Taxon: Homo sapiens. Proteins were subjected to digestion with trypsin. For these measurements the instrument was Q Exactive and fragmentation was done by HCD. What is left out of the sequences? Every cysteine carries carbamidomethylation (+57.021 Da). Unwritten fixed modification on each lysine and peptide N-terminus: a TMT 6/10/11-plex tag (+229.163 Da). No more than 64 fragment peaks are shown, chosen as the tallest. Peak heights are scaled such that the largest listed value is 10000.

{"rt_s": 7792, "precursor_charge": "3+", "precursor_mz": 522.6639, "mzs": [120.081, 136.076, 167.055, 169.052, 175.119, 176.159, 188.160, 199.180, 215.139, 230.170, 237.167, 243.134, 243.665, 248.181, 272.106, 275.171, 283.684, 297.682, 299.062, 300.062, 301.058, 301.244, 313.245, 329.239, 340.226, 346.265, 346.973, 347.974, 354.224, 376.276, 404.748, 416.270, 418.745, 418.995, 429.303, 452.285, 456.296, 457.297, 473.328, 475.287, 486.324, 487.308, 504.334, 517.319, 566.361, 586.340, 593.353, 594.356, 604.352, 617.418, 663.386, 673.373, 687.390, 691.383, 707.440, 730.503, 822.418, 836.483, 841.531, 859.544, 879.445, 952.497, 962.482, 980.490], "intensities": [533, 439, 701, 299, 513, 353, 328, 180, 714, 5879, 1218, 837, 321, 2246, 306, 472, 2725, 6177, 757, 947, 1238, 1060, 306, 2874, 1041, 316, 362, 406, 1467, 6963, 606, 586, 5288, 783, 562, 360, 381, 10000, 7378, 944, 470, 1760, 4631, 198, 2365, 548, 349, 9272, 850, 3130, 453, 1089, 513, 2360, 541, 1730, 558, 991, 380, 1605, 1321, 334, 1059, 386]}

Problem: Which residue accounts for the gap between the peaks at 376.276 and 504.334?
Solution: Subtraction gives 128.058, which matches the residue mass of glutamine (Q) (128.059).

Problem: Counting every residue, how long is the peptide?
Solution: Residue count: 9.

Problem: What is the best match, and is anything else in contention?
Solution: ARLHEILQK (confidence 85%); or ARHLEILQK (confidence 5%)
These differ by one swap of neighbours.

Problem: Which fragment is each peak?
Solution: tag ion = 230.170, b4^2+ = 354.224, y1 = 376.276, b5^2+ = 418.745, a2 = 429.303, b2 = 457.297, b6^2+ = 475.287, y2-18 = 486.324, y2-17 = 487.308, y2 = 504.334, y3 = 617.418, b4 = 707.440, y4 = 730.503, b5 = 836.483, y5-18 = 841.531, y5 = 859.544

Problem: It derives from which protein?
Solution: Inositol hexakisphosphate and diphosphoinositol-pentakisphosphate kinase 2 (PPIP5K2, O43314), residues 621 to 629.

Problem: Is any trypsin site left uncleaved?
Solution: Missed after R2; count 1.